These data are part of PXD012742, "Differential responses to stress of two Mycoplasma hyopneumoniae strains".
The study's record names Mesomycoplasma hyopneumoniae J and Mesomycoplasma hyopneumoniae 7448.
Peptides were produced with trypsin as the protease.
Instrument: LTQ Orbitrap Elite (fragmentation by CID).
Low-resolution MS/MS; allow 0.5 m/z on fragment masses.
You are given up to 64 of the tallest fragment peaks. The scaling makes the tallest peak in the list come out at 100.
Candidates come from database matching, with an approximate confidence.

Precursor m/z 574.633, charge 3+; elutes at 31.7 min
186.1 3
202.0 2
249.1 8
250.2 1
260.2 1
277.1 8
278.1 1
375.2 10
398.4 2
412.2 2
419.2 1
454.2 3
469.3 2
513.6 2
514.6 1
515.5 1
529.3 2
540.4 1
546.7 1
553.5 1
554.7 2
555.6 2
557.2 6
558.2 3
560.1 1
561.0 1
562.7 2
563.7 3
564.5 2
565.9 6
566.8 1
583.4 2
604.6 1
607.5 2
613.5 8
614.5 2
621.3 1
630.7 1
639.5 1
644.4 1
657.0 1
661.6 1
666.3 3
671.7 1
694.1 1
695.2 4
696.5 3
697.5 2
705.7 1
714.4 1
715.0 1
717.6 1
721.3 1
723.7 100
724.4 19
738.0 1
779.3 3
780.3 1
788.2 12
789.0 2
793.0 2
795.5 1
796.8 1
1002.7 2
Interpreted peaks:
- 583.4: y5
- 696.5: y6
- 563.7: y10(2+)
- 613.5: y11(2+)
- 695.2: y12(2+)
- 723.7: y13(2+)
- 277.1: b2
- 249.1: a2
- 788.2: y14(2+) or b14(2+)
- 697.5: y6 isotope
Peptide: FEGYVTTEVLEGHLK
Confidence: 0.99
Modifications: none; Elemental formula: C79H120N18O25; Theoretical neutral mass: 1720.8672 Da; Explained intensity: 56%; Protein match: Putative thioredoxin (MHJ_0380, Q4A9V3); Protein positions: 90-104; Stretches of unproven order: F1-E2, T6-V9, E11-K15